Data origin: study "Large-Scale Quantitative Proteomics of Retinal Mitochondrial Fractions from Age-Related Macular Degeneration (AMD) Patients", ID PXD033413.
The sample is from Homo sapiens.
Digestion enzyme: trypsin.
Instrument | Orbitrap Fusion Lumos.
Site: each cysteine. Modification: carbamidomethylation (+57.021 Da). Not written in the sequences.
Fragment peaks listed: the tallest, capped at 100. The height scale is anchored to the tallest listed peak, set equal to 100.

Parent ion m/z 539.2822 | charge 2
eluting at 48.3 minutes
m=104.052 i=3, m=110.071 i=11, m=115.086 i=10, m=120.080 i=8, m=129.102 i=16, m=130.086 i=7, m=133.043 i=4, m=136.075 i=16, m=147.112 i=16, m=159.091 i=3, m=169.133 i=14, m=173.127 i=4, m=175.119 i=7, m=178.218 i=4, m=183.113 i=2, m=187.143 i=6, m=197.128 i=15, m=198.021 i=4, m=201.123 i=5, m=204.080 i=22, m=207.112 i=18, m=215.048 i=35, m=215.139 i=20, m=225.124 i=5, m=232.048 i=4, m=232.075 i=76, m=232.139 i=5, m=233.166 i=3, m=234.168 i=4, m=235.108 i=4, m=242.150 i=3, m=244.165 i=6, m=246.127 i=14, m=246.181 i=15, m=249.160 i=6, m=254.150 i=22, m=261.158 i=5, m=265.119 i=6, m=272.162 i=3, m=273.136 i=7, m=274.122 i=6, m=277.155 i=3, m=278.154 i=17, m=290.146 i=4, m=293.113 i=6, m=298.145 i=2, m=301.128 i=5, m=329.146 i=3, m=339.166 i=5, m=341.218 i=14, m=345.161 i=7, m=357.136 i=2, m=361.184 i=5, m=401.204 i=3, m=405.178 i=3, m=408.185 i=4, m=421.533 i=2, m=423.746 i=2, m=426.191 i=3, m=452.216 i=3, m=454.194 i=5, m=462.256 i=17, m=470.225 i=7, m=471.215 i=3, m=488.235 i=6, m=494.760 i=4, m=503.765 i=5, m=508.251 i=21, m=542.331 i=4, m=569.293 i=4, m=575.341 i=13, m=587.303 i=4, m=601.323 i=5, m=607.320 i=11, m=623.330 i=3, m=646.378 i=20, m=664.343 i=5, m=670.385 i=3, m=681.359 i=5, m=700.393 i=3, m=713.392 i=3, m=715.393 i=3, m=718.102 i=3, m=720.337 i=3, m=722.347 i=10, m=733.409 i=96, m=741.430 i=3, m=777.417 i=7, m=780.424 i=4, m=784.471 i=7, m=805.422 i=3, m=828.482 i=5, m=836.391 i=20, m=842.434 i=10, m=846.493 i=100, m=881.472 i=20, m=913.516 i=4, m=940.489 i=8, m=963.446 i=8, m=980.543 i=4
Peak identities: y1 at 147.112, y2 at 246.181, y4 at 462.256, y5 at 575.341, y6 at 646.378, y7 at 733.409, y8 at 846.493, y8²⁺ at 423.746, y9²⁺ at 503.765, b2 at 232.075, b3 at 345.161, y1-H2O at 129.102, y1-NH3 at 130.086, y7-H2O at 715.393, y8-H2O at 828.482, y9-H2O²⁺ at 494.760, a2 at 204.080, internal-LS-CO at 173.127, internal-LS-H2O at 183.113, internal-LS at 201.123, internal-CL-CO at 246.127, internal-LSA-H2O at 254.150, internal-LSA at 272.162, internal-CL at 274.122, internal-ALSE at 401.204, immonium C(cam) at 133.043
Proposed peptide: ACLSALSEVK
Reliability: very strong, 99%
Modifications: only the fixed ones; Chemical formula: C45H80N12O16S; Precursor mass error: -3.5 ppm; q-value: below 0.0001; Protein match: Phosphatidylinositol 4-kinase alpha (PI4KA, P42356); Location: 1760-1769; Species: Homo sapiens
Probable co-eluting peptide: EINDVFEGR (2+, m/z 539.76): y1 at 175.119, y2 at 232.139, y3 at 361.184, y4 at 508.251, y5 at 607.320, y6 at 722.347, y7 at 836.391